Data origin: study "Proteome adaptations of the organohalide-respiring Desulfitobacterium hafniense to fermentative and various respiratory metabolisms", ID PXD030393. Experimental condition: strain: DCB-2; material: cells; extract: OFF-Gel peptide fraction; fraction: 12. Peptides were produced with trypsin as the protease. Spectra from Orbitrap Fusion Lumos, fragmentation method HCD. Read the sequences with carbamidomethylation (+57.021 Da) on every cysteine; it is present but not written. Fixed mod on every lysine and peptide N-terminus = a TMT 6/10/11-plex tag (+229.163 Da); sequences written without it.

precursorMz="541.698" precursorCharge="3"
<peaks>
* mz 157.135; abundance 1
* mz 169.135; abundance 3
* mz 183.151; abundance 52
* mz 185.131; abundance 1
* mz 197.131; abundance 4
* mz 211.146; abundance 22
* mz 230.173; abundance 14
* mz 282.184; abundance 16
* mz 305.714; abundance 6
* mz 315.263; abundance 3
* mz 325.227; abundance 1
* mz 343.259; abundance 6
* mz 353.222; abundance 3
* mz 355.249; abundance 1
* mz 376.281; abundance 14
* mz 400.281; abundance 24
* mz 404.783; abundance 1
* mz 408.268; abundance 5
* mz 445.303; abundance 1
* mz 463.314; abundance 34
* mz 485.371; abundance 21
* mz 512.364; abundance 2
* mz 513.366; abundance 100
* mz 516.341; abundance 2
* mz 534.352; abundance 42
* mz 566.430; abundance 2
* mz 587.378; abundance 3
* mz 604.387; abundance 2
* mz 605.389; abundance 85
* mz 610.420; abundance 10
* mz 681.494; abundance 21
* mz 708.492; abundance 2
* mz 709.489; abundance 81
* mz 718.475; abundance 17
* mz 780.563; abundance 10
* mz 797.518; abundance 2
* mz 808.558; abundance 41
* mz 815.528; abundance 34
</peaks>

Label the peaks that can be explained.
376.281  y1
463.314  y2
534.352  y3
605.389  y4
718.475  y5
815.528  y6
408.268  y6^2
343.259  b1
400.281  b2
513.366  b3
610.420  b4
709.489  b5
808.558  b6
445.303  y2-H2O
516.341  y3-H2O
587.378  y4-H2O
797.518  y6-H2O
315.263  a1
485.371  a3
681.494  a5
780.563  a6
157.135  int IA-CO
169.135  int PV-CO
183.151  int IP-CO
185.131  int IA
197.131  int PV
211.146  int IP
282.184  int PIA
353.222  int PIAA
230.173  tag ion

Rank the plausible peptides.
LGIPVVPIAASK
Probability correct: 99%
Close rivals: none in contention

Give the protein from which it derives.
Ferrous iron transport protein B (Dhaf_0292, B8G0U1), residues 248 to 259.

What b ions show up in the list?
b1, b2, b3, b4, b5 and b6.

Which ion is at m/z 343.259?
The peak at m/z 343.259 is the ion b1, which here means the first residue (L), charge 1+.

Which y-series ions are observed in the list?
y1, y2, y3, y4, y5 and y6.